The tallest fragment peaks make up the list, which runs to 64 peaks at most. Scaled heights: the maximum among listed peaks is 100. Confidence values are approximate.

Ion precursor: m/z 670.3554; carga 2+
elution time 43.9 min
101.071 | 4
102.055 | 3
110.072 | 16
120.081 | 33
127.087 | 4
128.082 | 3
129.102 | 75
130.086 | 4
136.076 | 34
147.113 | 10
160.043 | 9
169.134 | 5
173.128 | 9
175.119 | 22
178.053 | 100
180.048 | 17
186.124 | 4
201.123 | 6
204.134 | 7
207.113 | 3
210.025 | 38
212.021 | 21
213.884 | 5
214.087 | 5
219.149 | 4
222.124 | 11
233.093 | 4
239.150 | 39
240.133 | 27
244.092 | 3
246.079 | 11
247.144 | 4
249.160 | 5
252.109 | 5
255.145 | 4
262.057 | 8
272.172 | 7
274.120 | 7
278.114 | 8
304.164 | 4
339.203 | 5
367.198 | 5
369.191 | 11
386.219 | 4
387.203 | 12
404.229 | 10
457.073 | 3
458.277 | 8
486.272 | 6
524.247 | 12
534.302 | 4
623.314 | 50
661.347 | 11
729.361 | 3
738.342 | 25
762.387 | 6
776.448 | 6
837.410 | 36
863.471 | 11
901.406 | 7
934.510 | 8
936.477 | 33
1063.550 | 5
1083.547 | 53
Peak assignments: [(175.119, "y1"), (304.164, "y2"), (524.247, "y4"), (623.314, "y5"), (738.342, "y6"), (837.410, "y7"), (936.477, "y8"), (1083.547, "y9"), (404.229, "b3"), (239.150, "b2-H2O"), (240.133, "b2-NH3"), (386.219, "b3-H2O"), (387.203, "b3-NH3"), (486.272, "b4-NH3"), (101.071, "a1"), (661.347, "precursor-H2O²⁺"), (219.149, "int. FV-CO"), (247.144, "int. FV"), (102.055, "imm E"), (120.081, "imm F"), (136.076, "imm Y")]
Interpretation: QKFVVDVGYER
ID confidence: 99%
Calculated monoisotopic mass: 1338.6932 Da
Precursor mass error: +2.3 ppm
Bonds covered: 8 of 10
Order not shown by the fragments: Q1-K2, G8-Y9

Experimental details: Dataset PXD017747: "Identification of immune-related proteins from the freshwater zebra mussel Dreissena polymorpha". The biological source of the sample is Dreissena polymorpha. The proteins were cleaved with trypsin. Analysis was carried out on Q Exactive HF.